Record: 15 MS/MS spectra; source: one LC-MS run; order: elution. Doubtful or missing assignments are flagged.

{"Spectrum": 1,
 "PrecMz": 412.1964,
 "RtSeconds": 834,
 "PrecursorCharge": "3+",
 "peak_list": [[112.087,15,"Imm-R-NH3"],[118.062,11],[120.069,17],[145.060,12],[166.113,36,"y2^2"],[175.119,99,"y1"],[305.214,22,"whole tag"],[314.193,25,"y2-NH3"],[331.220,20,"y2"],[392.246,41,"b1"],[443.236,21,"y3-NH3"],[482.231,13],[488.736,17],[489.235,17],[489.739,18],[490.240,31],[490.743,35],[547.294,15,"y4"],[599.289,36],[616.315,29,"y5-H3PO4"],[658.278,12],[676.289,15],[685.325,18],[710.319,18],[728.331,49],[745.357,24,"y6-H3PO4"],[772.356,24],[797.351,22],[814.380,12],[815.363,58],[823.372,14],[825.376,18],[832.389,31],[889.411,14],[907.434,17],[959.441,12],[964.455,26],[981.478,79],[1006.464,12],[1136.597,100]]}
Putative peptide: [TMTpro]-SES[Phospho]SERR (85%); or [TMTpro]-S[Phospho]ESSERR (5%); or [TMTpro]-SESS[Phospho]ERR (5%)
Too few site-determining ions to place the modification firmly.

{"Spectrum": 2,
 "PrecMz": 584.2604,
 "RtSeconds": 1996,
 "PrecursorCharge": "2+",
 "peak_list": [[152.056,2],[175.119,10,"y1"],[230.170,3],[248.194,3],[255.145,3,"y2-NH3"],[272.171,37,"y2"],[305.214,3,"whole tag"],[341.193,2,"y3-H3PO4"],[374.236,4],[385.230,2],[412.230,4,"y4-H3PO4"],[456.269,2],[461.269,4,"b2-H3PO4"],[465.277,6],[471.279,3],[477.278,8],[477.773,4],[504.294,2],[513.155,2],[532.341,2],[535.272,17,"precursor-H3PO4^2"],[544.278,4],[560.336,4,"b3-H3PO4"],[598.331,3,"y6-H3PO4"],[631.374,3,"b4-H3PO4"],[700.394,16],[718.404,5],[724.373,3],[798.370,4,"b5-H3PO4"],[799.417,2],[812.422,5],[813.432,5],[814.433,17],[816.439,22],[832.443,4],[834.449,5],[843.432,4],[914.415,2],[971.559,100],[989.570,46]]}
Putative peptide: [TMTpro]-S[Phospho]SVAS[Phospho]PR (98%)

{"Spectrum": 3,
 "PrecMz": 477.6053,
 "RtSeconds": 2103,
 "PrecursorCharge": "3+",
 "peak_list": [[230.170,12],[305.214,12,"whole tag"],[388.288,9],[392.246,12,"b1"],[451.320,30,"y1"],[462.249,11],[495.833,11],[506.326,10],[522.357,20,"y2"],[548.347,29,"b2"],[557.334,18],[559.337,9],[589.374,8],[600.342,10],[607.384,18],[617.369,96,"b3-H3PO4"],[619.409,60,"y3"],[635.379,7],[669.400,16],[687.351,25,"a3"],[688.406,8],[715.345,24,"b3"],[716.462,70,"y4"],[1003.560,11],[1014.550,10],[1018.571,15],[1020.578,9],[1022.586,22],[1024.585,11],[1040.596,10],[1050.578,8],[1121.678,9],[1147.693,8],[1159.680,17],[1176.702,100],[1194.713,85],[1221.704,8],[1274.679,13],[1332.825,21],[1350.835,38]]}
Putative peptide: [TMTpro]-SRS[Phospho]PPAK[TMTpro] (99%)

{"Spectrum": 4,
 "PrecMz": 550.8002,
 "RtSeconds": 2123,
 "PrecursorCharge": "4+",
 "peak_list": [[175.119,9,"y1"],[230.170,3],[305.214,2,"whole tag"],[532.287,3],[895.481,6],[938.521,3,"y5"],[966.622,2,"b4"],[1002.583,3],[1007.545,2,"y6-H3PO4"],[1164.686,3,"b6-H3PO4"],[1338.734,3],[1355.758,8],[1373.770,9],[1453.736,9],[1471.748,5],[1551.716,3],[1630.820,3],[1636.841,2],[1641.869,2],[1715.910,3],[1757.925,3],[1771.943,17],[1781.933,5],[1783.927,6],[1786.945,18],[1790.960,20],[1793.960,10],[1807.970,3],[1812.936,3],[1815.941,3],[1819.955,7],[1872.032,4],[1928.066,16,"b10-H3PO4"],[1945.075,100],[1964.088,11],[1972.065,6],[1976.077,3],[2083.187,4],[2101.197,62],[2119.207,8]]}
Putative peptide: [TMTpro]-GATK[TMTpro]ES[Phospho]SEK[TMTpro]DR (85%)

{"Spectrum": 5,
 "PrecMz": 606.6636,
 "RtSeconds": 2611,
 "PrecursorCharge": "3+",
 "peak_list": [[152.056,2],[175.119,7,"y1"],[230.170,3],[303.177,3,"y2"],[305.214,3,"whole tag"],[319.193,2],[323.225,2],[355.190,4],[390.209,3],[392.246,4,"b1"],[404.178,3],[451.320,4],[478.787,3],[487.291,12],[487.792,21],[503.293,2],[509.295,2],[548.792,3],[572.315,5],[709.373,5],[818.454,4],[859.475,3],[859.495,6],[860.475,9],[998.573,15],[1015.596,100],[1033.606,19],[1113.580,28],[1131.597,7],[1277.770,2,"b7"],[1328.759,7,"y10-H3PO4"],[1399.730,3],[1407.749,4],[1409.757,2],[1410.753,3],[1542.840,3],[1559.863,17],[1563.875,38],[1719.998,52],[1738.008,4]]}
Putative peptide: [TMTpro]-SPVAGEK[TMTpro]AS[Phospho]QR (85%)

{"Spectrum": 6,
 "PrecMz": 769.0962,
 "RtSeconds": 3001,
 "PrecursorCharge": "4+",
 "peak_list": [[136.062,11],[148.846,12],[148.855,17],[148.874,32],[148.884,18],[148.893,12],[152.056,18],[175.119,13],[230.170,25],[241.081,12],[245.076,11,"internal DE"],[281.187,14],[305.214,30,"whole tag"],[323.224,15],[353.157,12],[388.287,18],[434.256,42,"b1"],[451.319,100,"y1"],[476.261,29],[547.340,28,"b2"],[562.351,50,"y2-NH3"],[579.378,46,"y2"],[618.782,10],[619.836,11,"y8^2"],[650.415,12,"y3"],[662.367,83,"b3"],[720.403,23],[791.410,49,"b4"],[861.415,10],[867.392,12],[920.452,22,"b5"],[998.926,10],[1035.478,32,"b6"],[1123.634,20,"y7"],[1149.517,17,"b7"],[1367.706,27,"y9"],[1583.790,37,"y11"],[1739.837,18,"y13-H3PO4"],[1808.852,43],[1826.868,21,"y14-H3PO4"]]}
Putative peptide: [TMTpro]-ELDEEDNSSS[Phospho]SEEDRESTAQK[TMTpro] (40%); or [TMTpro]-ELDEEDNSSSS[Phospho]EEDRESTAQK[TMTpro] (30%); or [TMTpro]-ELDEEDNSS[Phospho]SSEEDRESTAQK[TMTpro] (25%)
Too few site-determining ions to place the modification firmly.

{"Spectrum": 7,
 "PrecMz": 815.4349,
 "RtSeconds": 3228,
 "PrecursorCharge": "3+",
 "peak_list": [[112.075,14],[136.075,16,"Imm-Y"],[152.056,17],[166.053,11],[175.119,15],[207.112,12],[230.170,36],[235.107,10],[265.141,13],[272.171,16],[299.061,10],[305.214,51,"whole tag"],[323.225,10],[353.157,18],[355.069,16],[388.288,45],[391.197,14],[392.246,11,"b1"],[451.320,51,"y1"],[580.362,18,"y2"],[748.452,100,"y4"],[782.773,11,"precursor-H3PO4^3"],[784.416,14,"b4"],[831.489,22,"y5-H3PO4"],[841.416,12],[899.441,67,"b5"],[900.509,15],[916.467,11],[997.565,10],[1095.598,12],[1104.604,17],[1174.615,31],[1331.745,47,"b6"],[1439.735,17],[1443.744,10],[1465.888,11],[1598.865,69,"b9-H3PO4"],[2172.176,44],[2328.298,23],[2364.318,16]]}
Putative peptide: [TMTpro]-STYQDK[TMTpro]PST[Phospho]PAEK[TMTpro] (85%); or [TMTpro]-STYQDK[TMTpro]PS[Phospho]TPAEK[TMTpro] (10%)
Too few site-determining ions to place the modification firmly.

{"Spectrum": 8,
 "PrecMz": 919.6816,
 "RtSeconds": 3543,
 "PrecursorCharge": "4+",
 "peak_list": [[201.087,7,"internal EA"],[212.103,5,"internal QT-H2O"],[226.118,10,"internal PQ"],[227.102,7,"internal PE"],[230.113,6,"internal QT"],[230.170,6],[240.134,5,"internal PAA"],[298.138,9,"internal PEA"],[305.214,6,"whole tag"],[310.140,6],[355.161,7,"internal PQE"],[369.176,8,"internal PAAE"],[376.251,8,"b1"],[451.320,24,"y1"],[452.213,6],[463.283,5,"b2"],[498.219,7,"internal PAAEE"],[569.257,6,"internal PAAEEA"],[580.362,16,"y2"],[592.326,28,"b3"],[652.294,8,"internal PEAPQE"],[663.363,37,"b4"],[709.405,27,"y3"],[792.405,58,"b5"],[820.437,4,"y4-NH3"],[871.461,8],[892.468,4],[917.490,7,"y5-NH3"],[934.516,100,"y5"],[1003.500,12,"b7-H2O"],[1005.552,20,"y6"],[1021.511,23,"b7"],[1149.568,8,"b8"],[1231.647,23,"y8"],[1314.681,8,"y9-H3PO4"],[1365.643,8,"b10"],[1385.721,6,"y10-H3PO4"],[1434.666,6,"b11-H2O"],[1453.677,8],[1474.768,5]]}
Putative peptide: [TMTpro]-ASEAEQTQSESPAAEEATAAT[Phospho]PEAPQEEK[TMTpro] (60%); or [TMTpro]-ASEAEQTQSES[Phospho]PAAEEATAATPEAPQEEK[TMTpro] (30%)
Too few site-determining ions to place the modification firmly.

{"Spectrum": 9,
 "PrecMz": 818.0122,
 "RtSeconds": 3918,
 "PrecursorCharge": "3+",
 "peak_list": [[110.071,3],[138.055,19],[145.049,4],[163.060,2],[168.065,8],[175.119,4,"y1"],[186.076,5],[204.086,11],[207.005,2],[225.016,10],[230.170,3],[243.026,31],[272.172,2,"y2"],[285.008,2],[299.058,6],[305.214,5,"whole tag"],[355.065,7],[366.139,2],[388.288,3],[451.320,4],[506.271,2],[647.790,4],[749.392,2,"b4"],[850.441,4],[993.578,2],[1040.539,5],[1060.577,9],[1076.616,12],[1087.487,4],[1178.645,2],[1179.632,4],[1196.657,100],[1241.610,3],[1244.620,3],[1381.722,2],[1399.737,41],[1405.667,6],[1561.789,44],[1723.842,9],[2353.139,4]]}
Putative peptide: [TMTpro]-LEDSEREET[Phospho]DS[Phospho]EPQAPR (45%); or [TMTpro]-LEDS[Phospho]EREETDS[Phospho]EPQAPR (10%); or [TMTpro]-LEDS[Phospho]EREET[Phospho]DSEPQAPR (5%)
Too few site-determining ions to place the modification firmly.

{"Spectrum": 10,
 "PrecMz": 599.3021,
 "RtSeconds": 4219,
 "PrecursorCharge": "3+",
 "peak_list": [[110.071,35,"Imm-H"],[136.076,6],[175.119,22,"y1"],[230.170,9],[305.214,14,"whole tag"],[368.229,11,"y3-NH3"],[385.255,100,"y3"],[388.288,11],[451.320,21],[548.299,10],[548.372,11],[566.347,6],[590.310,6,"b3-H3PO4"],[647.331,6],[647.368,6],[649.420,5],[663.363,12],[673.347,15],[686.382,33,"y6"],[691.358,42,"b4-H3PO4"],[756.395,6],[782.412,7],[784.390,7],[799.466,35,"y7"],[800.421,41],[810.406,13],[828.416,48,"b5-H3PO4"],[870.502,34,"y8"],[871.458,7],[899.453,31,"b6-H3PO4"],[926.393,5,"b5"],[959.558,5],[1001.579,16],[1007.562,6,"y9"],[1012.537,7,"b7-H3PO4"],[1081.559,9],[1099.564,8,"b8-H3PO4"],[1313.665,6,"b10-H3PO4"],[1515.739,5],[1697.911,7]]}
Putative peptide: [TMTpro]-S[Phospho]ESTHAISVDPLR (55%); or [TMTpro]-SES[Phospho]THAISVDPLR (35%); or [TMTpro]-SEST[Phospho]HAISVDPLR (5%)
Too few site-determining ions to place the modification firmly.

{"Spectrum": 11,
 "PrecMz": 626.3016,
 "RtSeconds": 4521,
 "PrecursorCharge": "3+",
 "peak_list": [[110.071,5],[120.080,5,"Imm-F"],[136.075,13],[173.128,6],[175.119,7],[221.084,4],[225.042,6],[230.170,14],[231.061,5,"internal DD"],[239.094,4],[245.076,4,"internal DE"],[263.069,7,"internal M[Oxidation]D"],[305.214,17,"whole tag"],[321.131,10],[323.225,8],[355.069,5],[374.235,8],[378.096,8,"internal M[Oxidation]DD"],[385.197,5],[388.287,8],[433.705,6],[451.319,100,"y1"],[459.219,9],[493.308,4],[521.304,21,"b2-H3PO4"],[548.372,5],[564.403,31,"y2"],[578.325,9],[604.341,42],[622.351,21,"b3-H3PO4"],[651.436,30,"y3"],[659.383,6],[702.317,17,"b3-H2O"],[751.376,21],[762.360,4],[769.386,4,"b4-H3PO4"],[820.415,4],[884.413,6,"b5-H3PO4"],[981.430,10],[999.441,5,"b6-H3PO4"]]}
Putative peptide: [TMTpro]-S[Phospho]FTM[Oxidation]DDESLK[TMTpro] (98%)

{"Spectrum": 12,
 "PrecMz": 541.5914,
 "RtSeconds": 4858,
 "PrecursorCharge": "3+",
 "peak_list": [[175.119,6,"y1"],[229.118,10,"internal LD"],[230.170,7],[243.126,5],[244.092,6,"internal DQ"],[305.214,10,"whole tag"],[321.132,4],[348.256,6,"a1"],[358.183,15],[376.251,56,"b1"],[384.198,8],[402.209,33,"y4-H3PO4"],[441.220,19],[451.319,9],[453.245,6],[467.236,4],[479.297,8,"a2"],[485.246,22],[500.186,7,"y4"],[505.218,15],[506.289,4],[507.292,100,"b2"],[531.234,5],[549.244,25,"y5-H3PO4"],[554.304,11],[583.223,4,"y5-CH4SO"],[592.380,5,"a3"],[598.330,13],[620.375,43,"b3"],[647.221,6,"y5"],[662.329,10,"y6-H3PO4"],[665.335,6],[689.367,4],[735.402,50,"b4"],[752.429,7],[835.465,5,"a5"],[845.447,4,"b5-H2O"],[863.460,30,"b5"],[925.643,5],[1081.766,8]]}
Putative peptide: [TMTpro]-AMLDQLM[Oxidation]GTS[Phospho]R (80%); or [TMTpro]-AMLDQLM[Oxidation]GT[Phospho]SR (20%)
Too few site-determining ions to place the modification firmly.

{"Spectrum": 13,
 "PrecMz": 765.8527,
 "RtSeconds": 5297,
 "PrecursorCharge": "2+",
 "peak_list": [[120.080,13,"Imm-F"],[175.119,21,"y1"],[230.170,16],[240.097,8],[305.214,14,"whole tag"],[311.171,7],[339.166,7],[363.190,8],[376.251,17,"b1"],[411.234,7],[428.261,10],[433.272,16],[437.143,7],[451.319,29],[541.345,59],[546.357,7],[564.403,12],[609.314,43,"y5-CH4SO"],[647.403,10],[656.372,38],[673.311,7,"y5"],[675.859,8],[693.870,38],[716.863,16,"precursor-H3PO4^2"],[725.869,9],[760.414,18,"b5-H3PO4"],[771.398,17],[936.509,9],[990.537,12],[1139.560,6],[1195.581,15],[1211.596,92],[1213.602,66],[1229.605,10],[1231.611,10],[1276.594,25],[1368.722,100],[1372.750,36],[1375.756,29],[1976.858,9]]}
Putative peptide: [TMTpro]-AIS[Phospho]SDM[Oxidation]FFGR (45%); or [TMTpro]-AISS[Phospho]DM[Oxidation]FFGR (45%)
Too few site-determining ions to place the modification firmly.

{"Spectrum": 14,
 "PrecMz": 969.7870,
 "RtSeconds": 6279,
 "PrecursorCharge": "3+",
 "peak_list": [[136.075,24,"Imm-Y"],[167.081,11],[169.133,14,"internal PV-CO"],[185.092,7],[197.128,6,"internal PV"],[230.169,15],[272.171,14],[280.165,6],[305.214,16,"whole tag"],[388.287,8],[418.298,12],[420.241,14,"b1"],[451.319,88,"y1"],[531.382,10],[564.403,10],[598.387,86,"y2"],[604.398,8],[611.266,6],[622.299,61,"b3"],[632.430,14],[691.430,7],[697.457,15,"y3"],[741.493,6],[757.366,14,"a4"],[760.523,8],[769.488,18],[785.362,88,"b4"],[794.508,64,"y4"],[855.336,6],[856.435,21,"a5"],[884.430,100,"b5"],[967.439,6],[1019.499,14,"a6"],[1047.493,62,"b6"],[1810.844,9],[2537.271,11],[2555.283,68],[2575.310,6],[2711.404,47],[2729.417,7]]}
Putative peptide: [TMTpro]-DSDYVYPS[Phospho]LESDEDNPVFK[TMTpro] (55%); or [TMTpro]-DSDYVYPSLES[Phospho]DEDNPVFK[TMTpro] (40%)
Too few site-determining ions to place the modification firmly.

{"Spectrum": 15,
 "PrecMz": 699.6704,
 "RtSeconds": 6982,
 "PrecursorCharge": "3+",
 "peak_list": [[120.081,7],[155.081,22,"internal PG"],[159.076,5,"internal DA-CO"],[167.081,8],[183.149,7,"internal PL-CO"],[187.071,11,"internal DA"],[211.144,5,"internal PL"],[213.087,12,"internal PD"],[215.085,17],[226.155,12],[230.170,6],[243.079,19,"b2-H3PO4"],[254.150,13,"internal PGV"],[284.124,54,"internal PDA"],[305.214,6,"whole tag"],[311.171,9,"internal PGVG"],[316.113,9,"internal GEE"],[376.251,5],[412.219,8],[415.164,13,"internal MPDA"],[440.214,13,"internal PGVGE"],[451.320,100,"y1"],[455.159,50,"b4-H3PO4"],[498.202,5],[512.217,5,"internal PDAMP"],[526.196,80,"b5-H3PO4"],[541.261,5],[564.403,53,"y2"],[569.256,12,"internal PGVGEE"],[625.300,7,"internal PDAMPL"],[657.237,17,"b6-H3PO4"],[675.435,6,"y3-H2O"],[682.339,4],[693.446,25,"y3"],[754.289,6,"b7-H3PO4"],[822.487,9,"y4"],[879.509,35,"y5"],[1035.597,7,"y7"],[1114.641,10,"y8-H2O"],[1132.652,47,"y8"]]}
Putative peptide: [Acetyl]-S[Phospho]MPDAMPLPGVGEELK[TMTpro] (99%)

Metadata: This sample is of Mus musculus origin. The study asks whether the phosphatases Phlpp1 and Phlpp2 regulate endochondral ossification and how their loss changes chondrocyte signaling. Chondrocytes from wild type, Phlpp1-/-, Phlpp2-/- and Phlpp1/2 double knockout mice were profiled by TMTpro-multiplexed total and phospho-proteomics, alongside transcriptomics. Sample conditions: material: chondrocytes; extract: phosphopeptide enriched (Fe-NTA); fraction: 12. Proteolytic enzyme: trypsin. Data were collected on Orbitrap Fusion Lumos.